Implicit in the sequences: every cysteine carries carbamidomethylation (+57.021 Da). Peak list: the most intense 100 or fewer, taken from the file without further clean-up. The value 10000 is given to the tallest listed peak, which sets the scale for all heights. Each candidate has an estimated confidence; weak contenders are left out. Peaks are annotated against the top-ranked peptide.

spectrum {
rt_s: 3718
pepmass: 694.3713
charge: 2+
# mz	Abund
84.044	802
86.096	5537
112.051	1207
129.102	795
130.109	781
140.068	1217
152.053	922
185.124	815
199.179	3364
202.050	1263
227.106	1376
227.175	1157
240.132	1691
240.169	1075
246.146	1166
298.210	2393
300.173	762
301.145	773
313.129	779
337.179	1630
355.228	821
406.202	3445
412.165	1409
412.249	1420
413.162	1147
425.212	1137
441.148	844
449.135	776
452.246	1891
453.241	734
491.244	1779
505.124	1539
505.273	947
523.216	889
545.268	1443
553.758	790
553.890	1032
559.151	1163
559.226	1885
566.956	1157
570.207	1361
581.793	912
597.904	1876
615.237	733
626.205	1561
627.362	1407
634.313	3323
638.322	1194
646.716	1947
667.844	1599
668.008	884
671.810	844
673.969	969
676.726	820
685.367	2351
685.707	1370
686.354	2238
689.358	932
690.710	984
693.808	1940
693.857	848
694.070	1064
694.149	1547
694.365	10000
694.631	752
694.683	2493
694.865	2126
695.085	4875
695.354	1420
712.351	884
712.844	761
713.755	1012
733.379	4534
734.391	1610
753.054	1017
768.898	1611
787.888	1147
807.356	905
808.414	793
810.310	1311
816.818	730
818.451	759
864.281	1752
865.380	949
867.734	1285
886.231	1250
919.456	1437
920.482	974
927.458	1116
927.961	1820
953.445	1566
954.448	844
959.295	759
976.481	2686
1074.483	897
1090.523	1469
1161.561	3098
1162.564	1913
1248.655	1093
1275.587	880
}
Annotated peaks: 406.202 (y4) | 505.273 (y5 +V) | 634.313 (y6 +E) | 733.379 (y7 +V) | 919.456 (y8 +W) | 976.481 (y9 +G) | 1090.523 (y10 +N) | 1161.561 (y11 +A) | 227.175 (b2 +IL) | 298.210 (b3 +A) | 412.249 (b4 +N) | 452.246 (b5-NH3) | 638.322 (b6-NH3) | 199.179 (a2) | 685.367 (p-H2O²⁺) | 694.365 (p²⁺) | 84.044 (immonium E-H2O) | 86.096 (immonium L/I) | 694.865 (p²⁺ M+1) | 1162.564 (y11 M+1)
Best match: ILANGWVEVSSGR (0.99)
Error: +1.8 ppm
Matched intensity: 36%
Bonds covered: 8 of 12
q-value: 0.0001
Order not fixed by the main ion series: S10-R13

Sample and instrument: Organism: Haloferax mediterranei ATCC 33500. Experimental condition: strain: R-4 (ATCC 33500); material: membrane fraction (detergent micelles); genotype: wild type; treatment: anaerobic with 50 mM nitrate (denitrifying); time: 6 days anaerobic incubation; medium: 20% salt water with 0.5% yeast extract; extract: Triton X-100 solubilised membrane proteins; method: reversed-phase peptide LC, positive ESI QTOF, Auto MS/MS. Digestion of the proteins employed trypsin. Peptides were fragmented with CID.